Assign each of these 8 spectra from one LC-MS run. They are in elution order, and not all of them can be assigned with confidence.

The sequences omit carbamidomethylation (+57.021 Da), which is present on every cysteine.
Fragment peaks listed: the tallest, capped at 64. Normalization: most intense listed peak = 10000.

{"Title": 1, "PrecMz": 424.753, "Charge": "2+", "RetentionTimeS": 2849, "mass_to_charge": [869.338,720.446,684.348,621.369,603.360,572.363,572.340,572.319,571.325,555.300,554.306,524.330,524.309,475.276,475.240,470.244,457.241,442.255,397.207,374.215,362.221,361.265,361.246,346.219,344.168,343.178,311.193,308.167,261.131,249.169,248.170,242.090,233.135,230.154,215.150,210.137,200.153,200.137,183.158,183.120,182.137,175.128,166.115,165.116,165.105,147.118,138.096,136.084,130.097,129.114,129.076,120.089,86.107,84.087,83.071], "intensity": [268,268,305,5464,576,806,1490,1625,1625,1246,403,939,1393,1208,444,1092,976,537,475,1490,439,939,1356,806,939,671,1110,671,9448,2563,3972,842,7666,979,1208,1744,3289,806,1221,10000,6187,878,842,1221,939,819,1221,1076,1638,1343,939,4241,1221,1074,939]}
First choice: QVPYITK
Estimated probability: 95%
Also possible: n/a
Matched intensity: 21%
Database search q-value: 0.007
Observed mass: 847.491 Da
Annotated peaks:
y1	147.118
y2	248.170
y3	361.246
y4	524.309
y5	621.369
y5^2	311.193
y6	720.446
y2-H2O	230.154
y5-H2O	603.360
b2-H2O	210.137
b3-NH3	308.167
b4-H2O	470.244
b6-H2O	684.348
a2	200.137

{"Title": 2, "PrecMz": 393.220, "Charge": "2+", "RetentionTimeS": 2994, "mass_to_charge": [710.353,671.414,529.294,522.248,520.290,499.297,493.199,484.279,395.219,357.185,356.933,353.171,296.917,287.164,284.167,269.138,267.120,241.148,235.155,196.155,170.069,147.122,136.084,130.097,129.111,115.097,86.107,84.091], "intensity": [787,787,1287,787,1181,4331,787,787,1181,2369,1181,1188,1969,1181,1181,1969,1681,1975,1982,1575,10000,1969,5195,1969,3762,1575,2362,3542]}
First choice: none found
Observed mass: 784.425 Da

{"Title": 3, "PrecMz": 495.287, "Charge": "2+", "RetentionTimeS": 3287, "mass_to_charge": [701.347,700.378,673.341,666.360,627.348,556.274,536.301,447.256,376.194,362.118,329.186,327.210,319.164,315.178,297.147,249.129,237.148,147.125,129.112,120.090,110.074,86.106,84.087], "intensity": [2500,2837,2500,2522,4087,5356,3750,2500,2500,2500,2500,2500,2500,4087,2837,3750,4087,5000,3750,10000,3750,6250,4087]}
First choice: no reliable match
Observed mass: 988.559 Da

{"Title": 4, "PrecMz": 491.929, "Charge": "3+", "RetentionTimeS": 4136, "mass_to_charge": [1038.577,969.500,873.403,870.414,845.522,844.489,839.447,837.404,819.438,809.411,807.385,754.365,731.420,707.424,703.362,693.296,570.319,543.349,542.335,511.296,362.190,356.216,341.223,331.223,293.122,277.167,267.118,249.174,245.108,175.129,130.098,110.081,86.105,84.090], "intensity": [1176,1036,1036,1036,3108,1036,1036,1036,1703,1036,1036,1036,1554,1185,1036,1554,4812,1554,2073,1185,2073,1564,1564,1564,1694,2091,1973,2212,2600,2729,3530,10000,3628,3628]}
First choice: unknown
Observed mass: 1472.765 Da

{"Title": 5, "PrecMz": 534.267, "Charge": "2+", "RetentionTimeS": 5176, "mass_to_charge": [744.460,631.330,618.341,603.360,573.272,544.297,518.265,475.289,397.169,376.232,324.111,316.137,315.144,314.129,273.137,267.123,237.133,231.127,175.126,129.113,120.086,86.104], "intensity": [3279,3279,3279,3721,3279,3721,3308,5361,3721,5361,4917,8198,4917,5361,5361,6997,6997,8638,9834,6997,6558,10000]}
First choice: no peptide assigned
Observed mass: 1066.519 Da

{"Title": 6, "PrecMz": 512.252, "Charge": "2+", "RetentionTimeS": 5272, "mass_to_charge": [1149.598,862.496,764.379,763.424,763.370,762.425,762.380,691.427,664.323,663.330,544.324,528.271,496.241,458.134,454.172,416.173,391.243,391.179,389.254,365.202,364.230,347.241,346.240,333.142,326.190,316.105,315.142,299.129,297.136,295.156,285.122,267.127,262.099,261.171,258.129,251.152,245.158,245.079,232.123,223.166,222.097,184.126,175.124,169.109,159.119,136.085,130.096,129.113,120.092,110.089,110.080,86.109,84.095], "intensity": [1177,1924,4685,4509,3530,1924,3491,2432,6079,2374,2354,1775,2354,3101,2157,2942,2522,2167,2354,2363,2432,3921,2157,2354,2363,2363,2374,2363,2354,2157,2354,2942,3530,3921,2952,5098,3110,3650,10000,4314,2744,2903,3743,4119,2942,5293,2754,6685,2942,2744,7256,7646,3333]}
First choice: unassigned
Observed mass: 1022.489 Da

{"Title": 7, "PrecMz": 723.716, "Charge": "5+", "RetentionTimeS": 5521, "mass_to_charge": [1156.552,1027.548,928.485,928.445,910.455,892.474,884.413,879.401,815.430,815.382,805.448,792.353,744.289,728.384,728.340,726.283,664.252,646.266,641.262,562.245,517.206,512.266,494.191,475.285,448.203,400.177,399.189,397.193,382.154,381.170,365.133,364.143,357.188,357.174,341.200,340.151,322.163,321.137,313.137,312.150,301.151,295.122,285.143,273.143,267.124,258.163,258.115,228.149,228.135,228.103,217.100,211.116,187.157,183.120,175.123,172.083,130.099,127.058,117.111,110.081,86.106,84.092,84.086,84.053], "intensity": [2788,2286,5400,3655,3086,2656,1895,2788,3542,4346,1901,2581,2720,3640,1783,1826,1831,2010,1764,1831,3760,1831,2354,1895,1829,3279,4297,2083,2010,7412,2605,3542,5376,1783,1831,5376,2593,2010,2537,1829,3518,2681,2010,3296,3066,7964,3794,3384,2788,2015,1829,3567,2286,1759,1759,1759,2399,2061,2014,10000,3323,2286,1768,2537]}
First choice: not identified
Observed mass: 3613.544 Da

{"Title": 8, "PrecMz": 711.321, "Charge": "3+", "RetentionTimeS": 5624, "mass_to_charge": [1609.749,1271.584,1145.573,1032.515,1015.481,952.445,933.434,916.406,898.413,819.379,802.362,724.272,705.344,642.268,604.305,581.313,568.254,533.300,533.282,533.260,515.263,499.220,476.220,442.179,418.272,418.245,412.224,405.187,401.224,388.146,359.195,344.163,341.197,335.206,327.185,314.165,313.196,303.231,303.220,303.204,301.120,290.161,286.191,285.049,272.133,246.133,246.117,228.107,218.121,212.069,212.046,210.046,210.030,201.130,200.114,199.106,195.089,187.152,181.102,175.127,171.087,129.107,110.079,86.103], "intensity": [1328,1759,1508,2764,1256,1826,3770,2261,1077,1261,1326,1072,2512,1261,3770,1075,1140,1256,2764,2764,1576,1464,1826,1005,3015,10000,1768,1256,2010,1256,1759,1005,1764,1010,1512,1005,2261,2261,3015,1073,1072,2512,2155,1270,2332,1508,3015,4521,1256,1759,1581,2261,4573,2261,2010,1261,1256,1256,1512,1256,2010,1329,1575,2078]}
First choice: no confident match
Observed mass: 2130.941 Da

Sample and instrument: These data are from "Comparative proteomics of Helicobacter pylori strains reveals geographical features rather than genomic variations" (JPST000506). Sample conditions: organism: Helicobacter pylori. Cleavage enzyme: trypsin.